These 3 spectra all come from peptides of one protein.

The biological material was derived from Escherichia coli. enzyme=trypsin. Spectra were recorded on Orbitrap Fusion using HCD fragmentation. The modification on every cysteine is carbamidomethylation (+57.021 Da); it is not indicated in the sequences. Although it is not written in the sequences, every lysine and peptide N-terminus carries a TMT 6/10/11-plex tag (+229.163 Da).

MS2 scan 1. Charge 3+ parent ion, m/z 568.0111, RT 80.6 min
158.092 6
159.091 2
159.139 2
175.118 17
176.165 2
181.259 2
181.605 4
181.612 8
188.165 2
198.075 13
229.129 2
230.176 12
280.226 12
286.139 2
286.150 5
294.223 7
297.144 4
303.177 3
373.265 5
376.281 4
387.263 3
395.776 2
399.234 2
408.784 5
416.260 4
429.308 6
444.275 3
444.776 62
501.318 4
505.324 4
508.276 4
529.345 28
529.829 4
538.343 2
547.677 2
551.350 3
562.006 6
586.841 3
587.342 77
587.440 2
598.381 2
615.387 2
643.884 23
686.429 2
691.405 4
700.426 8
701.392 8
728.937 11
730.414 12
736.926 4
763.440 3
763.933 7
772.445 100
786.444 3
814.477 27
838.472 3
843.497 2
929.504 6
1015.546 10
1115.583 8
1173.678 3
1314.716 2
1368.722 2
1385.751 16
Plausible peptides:
1) KWDLGDIIGAR | secure, 99%
Peaks accounted for:
175.118: y1
303.177: y3
416.260: y4
529.345: y5
701.392: y7
814.477: y8
929.504: y9
1115.583: y10
587.440: b1
294.223: b1(2+)
387.263: b2(2+)
444.776: b3(2+)
501.318: b4(2+)
529.829: b5(2+)
1173.678: b6
587.342: b6(2+)
643.884: b7(2+)
700.426: b8(2+)
728.937: b9(2+)
158.092: y1-NH3
229.129: y2-NH3
286.150: y3-NH3
399.234: y4-NH3
691.405: b8-H2O(2+)
562.006: precursor-H2O(3+)
159.091: W immonium

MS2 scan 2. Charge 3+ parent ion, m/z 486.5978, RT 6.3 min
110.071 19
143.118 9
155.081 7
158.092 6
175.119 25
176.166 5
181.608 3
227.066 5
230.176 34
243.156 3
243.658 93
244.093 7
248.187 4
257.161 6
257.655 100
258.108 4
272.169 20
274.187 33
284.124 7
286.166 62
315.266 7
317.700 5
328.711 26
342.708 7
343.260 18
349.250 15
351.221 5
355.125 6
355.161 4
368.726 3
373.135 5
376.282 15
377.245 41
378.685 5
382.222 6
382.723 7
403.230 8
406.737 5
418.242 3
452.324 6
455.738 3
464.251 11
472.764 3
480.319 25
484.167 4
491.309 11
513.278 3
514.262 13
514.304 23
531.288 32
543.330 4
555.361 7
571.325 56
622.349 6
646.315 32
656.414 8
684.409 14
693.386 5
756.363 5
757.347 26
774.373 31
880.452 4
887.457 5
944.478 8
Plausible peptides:
1) FHGLQDQEVR | secure, 99%
Peaks accounted for:
175.119: y1
274.187: y2
403.230: y3
531.288: y4
646.315: y5
774.373: y6
887.457: y7
944.478: y8
377.245: b1
514.304: b2
257.655: b2(2+)
571.325: b3
286.166: b3(2+)
684.409: b4
342.708: b4(2+)
406.737: b5(2+)
464.251: b6(2+)
158.092: y1-NH3
257.161: y2-NH3
513.278: y4-H2O
514.262: y4-NH3
756.363: y6-H2O
757.347: y6-NH3
378.685: y6-H2O(2+)
455.738: b6-NH3(2+)
349.250: a1
543.330: a3
656.414: a4
244.093: internal-QD
258.108: internal-QE
355.125: internal-DQE-H2O
373.135: internal-DQE
110.071: H immonium

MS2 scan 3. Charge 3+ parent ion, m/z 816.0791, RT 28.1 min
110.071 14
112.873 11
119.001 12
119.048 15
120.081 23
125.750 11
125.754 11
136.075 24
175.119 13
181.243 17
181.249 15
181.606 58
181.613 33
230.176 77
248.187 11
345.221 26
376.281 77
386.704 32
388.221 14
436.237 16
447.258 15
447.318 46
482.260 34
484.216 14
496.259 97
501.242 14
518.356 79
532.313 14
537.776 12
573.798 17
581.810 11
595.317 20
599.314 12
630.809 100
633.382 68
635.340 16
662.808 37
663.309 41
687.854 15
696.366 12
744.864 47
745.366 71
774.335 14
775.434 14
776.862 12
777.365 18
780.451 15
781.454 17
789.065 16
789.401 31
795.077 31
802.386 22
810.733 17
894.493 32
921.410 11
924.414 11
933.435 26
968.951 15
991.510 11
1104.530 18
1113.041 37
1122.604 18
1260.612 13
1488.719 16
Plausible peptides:
1) YRPETDM(+15.99)ADLDNFDAAK | secure, 99%
Peaks accounted for:
376.281: y1
447.318: y2
518.356: y3
633.382: y4
780.451: y5
894.493: y6
1122.604: y8
775.434: b4
388.221: b4(2+)
991.510: b6
496.259: b6(2+)
662.808: b9(2+)
776.862: b11(2+)
777.365: y12-NH3(2+)
532.313: b2-NH3
1260.612: b9-CH4SO
1488.719: b11-CH4SO
120.081: F immonium
136.075: Y immonium
663.309: b9(2+) M+1

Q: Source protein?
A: Lysine--tRNA ligase, heat inducible (lysU, P0A8N6).

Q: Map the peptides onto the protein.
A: KWDLGDIIGAR (115-125), FHGLQDQEVR (157-166), YRPETDMADLDNFDAAK (336-352).

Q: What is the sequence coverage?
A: 8% of the sequence (38 out of 505 residues).